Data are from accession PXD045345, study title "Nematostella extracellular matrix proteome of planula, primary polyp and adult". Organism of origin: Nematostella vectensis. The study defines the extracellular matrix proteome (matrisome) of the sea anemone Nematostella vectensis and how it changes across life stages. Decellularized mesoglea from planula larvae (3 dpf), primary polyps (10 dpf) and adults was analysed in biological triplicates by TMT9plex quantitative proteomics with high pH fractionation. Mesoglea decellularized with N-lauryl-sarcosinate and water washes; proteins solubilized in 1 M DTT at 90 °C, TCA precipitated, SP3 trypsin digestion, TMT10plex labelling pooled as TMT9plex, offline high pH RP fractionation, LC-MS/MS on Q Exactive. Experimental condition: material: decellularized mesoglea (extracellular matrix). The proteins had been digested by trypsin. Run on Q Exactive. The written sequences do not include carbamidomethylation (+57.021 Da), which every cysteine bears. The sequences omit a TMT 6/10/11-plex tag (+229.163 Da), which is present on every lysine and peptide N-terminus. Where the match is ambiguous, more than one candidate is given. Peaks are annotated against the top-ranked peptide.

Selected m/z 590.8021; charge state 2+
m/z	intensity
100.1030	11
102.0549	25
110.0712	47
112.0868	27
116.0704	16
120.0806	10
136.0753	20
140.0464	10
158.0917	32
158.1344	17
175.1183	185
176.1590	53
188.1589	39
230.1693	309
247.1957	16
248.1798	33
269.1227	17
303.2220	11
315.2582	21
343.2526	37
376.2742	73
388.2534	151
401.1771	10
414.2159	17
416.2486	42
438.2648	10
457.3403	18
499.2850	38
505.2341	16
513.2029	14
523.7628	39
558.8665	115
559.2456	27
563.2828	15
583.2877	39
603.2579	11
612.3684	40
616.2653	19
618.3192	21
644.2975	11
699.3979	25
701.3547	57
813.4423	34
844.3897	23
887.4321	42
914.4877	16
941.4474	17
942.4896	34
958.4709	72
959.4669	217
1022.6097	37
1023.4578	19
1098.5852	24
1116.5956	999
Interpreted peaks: 230.17 tag ion; 175.12 y1; 388.25 a1; 701.35 y6-CH4SO; 416.25 b1; 612.37 b3-CH4SO; 499.29 b2-CH4SO; 942.49 b6-CH4SO; 813.44 b5-CH4SO; 158.09 y1-NH3; 112.09 R-NH3 immonium; 102.05 E immonium; 699.40 b4-CH4SO; 618.32 y5; 505.23 y4; 563.28 b2; 401.18 y3-NH3
Match: WM(ox)LSNER
Probability: 90%
Mods: oxidation on M2
Theoretical neutral mass: 1179.5909 Da
Precursor error: -1.1 ppm
Explained intensity: 32%
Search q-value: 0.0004
From protein: Signal transducer and activator of transcription (NEMVEDRAFT_v1g241935, A7S084)
Location: 538-544
Taxon: Nematostella vectensis
Residues the ladder does not order: S4-E6